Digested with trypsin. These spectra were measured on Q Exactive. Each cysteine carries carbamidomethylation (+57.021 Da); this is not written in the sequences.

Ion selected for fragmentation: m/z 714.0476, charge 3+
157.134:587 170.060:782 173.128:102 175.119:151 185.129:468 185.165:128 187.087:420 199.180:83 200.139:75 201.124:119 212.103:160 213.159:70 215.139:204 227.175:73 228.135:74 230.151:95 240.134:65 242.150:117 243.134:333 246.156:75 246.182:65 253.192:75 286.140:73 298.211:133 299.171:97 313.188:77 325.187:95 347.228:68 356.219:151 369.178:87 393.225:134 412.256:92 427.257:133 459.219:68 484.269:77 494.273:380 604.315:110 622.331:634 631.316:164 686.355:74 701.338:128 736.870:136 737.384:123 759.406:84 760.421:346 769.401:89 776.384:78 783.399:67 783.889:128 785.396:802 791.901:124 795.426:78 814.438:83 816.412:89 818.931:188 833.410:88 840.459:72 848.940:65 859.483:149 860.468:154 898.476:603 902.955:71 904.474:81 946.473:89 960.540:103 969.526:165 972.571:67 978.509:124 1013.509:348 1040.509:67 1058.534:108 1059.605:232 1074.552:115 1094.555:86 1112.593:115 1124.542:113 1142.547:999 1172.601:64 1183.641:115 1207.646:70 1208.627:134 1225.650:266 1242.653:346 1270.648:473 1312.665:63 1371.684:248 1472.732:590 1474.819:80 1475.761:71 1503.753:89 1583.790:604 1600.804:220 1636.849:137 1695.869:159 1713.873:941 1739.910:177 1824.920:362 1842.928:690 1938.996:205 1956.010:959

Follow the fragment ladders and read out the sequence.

At charge 3+, a precursor m/z of 714.0476 gives a neutral mass of 2139.121 Da.

The y-ion series, read from the C-terminus, with a start of 19.018 (water plus a proton):
y1 175.119: +156.101 = R
y2 246.156: +71.037 = A
y3 393.225: +147.069 = F
y4 494.273: +101.048 = T
y5 622.331: +128.058 = Q
y6 785.396: +163.065 = Y
y7 898.476: +113.080 = L/I
y8 1013.509: +115.033 = D
y9 1142.547: +129.038 = E
y10 1270.648: +128.101 = K
y11 1371.684: +101.036 = T
y12 1472.732: +101.048 = T
y13 1600.804: +128.072 = Q
y14 1713.873: +113.069 = L/I
y15 1842.928: +129.055 = E
y16 1956.010: +113.082 = L/I
Gap from the last y ion to MH+: 184.12 = maybe A + L/I; order not shown

b ladder as read from the N-terminus, with a proton (1.007) as the base:
b2 185.129: +184.122 = maybe A + L/I; order not shown
b3 298.211: +113.082 = L/I
b4 427.257: +129.046 = E
b 1242.653: +815.396 = a gap, not read here

Sequence with mass gaps: <gap 184.122>LELQTTKEDLYQTFAR. L stands for leucine or isoleucine, which have the same mass.

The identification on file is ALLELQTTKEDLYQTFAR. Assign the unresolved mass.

The gap of 184.122 is AL, calculated 184.121.
Calculated mass 2139.121 Da; observed 2139.121 Da.

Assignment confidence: 0.99
Assigned peaks: 1142.547 [y(9)]; 1956.010 [y(16)]; 1713.873 [y(14)]; 785.396 [y(6)]; 1842.928 [y(15)]; 622.331 [y(5)]; 1583.790 [y(13)-NH3]; 898.476 [y(7)]; 1472.732 [y(12)]; 157.134 [a(2)]; 1270.648 [y(10)]; 185.129 [b(2)]; 494.273 [y(4)]; 1824.920 [y(15)-H2O]; 1013.509 [y(8)]; 1242.653 [b(11)]; 243.134 [int. LE]; 1225.650 [b(11)-NH3]; 1371.684 [y(11)]; 1600.804 [y(13)]; 1938.996 [y(16)-NH3]; 215.139 [int. LE-CO]; 1695.869 [y(14)-H2O]; 356.219 [int. LLE]; 175.119 [y(1)]; 736.870 [y(12) 2+]; 393.225 [y(3)]; 298.211 [b(3)]; 427.257 [b(4)]; 978.509 [y(16) 2+]; 791.901 [y(13)-H2O 2+]; 242.150 [int. LQ]; 1124.542 [y(9)-H2O]; 604.315 [y(5)-H2O]; 230.151 [int. TK]; 199.180 [int. LL-CO]; 246.156 [y(2)]; 686.355 [y(11) 2+]; 227.175 [int. LL]; 848.940 [y(14)-NH3 2+]